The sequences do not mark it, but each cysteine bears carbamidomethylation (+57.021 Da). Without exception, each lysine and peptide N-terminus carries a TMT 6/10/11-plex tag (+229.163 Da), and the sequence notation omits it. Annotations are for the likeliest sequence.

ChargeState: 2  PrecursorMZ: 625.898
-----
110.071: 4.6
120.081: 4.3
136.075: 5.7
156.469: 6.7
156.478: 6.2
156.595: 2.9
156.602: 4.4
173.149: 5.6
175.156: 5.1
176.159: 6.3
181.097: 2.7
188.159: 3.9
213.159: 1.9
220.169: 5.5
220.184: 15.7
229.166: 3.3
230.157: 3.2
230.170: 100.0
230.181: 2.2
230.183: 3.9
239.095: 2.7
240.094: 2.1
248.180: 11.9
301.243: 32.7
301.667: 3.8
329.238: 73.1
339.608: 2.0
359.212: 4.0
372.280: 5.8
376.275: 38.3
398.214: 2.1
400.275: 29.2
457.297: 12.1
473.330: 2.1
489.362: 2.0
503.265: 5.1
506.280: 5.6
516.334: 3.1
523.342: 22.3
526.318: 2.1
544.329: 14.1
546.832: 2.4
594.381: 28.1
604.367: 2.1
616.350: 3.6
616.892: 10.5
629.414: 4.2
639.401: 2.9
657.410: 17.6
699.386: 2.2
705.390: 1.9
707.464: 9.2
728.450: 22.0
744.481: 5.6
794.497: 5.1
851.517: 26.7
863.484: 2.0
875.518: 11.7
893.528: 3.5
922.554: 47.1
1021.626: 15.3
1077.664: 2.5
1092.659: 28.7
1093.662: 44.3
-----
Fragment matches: y1 +K at 376.275 | y2 +F at 523.342 | y3 +A at 594.381 | y4 +L at 707.464 | y5 +S at 794.497 | y6 +G at 851.517 | y7 +A at 922.554 | b1 +V at 329.238 | b2 +A at 400.275 | b3 +G at 457.297 | b4 +S at 544.329 | b5 +L at 657.410 | b6 +A at 728.450 | b7 +F at 875.518 | b4-H2O at 526.318 | b5-H2O at 639.401 | a1 at 301.243 | a2 at 372.280 | a4 at 516.334 | a5 at 629.414 | p-H2O^2 at 616.892 | imm. F at 120.081 | intact tag at 230.170
Top candidate: VAGSLAFK - secure, 99%
Molecular formula: C53[13C]8H101N11[15N]2O14 | Calculated monoisotopic mass: 1249.7800 Da | Explained intensity: 68% | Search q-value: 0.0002 | Protein's organism: Oceanidesulfovibrio marinus | Observed mass: 1249.781 Da | Residues whose order the peaks leave open: none

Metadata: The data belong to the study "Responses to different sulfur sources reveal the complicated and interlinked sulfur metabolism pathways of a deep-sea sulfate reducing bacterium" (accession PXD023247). Sample source (organism): Oceanidesulfovibrio marinus. Sample conditions: run type: fraction series; strain: CS1; material: cells. The protein sample was treated with trypsin for digestion. Spectra from Q Exactive Plus, fragmentation method HCD.